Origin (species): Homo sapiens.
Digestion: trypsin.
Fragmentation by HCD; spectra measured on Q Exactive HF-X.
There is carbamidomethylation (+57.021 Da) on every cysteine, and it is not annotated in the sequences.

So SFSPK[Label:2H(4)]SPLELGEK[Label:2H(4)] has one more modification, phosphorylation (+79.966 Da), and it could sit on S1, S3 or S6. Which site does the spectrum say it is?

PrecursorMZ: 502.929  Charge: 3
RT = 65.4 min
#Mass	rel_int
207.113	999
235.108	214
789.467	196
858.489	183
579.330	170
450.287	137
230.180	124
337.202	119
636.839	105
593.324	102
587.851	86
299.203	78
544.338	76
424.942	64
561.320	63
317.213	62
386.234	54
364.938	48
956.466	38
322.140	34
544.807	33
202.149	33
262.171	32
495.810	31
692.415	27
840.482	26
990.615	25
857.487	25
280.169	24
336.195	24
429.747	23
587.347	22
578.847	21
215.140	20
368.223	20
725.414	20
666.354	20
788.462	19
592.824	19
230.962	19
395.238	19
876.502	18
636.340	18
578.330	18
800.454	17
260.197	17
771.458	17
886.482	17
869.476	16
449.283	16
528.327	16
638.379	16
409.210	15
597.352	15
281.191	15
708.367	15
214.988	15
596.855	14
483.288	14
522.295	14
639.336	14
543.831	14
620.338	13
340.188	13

Answer: S6 (SFSPK[Label:2H(4)]S[Phospho]PLELGEK[Label:2H(4)]). Placement on S6 fits b3 at 322.140, y10++ at 593.324 and y8 at 956.466; placement on S3 does not. The evidence from b2 at 235.108, y10++ at 593.324 and y11++ at 636.839 fits S6 and not S1.

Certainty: high
Fragment assignments: a2 at 207.113 | int(PK[Label:2H(4)]) at 230.180 | b2 at 235.108 | y2-H2O at 262.171 | int(SPK[Label:2H(4)]-H2O) at 299.203 | int(SPK[Label:2H(4)]) at 317.213 | b3 at 322.140 | y3 at 337.202 | int(PLE) at 340.188 | y7-H2O++ at 386.234 | y7++ at 395.238 | y8-H3PO4++ at 429.747 | y4 at 450.287 | y9-H3PO4++ at 495.810 | y10-H3PO4++ at 544.338 | y5-H2O at 561.320 | y5 at 579.330 | y11-H3PO4++ at 587.851 | y10++ at 593.324 | b6-H3PO4 at 620.338 | y11++ at 636.839 | int(PLELGE) at 639.336 | y6 at 692.415 | y7-H2O at 771.458 | y7 at 789.467 | y8-H3PO4 at 858.489 | y8 at 956.466 | y9-H3PO4 at 990.615